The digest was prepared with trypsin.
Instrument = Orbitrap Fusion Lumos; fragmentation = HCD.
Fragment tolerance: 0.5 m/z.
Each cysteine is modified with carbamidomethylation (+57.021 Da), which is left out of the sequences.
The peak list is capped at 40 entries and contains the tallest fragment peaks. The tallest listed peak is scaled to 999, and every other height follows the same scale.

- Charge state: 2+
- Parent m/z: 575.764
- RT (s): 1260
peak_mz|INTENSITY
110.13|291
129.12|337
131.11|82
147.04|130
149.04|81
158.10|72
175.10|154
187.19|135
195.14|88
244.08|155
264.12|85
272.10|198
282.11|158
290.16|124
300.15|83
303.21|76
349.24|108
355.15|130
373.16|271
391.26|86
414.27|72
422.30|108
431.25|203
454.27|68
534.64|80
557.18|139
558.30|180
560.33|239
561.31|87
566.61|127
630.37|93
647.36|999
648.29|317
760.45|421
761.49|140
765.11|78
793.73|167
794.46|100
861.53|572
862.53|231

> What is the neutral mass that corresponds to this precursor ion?
In daltons, 1149.513, from (m/z − 1.00728) × 2.

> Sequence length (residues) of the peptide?
Residues: 9.

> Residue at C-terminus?
Arginine, written R.

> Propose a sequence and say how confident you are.
ECTLSEQQR
Assignment confidence: 99%
Close rivals: none in contention

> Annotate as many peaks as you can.
158.10,y1-NH3
175.10,y1
272.10,b2-H2O
290.16,b2
303.21,y2
373.16,b3-H2O
391.26,b3
414.27,y3-NH3
431.25,y3
560.33,y4
561.31,y4 isotope
566.61,prec-H2O++
630.37,y5-NH3
647.36,y5
648.29,y5 isotope
760.45,y6
761.49,y6 isotope
861.53,y7
862.53,y7 isotope

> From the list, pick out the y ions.
y1, y2, y3, y4, y5, y6 and y7.

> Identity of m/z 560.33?
m/z 560.33 = y4; the last 4 residues (EQQR), charge 1+.